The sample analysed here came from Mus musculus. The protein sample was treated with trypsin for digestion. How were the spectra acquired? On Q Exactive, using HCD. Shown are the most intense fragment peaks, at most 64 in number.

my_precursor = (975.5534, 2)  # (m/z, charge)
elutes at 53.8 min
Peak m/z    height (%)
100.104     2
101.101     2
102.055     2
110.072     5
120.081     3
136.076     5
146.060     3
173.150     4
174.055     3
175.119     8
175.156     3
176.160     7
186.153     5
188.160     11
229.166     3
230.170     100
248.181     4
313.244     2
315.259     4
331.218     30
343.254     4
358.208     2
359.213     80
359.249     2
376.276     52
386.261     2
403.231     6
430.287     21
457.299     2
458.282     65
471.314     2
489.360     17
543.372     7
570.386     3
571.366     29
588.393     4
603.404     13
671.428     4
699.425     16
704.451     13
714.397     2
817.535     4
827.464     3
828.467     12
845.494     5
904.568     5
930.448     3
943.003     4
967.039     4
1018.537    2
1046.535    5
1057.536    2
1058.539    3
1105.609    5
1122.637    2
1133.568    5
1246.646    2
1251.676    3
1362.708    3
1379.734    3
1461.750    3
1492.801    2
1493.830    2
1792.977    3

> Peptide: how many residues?
12 residues long.

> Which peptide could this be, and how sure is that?
1. (tmt)-EVIQEW(diox)SLTNIK(tmt) - 90%

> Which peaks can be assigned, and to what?
m/z 376.276: y1
m/z 489.360: y2
m/z 603.404: y3
m/z 704.451: y4
m/z 817.535: y5
m/z 904.568: y6
m/z 1122.637: y7
m/z 1251.676: y8
m/z 1379.734: y9
m/z 359.213: b1
m/z 458.282: b2
m/z 571.366: b3
m/z 699.425: b4
m/z 828.467: b5
m/z 1046.535: b6
m/z 1133.568: b7
m/z 1246.646: b8
m/z 1461.750: b10
m/z 359.249: y1-NH3
m/z 1105.609: y7-NH3
m/z 1362.708: y9-NH3
m/z 331.218: a1
m/z 430.287: a2
m/z 543.372: a3
m/z 671.428: a4
m/z 1018.537: a6
m/z 967.039: precursor-NH3++
m/z 102.055: immonium E
m/z 230.170: tag ion

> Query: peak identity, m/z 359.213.
That peak, m/z 359.213, is b1: the first residue (E), charge 1+.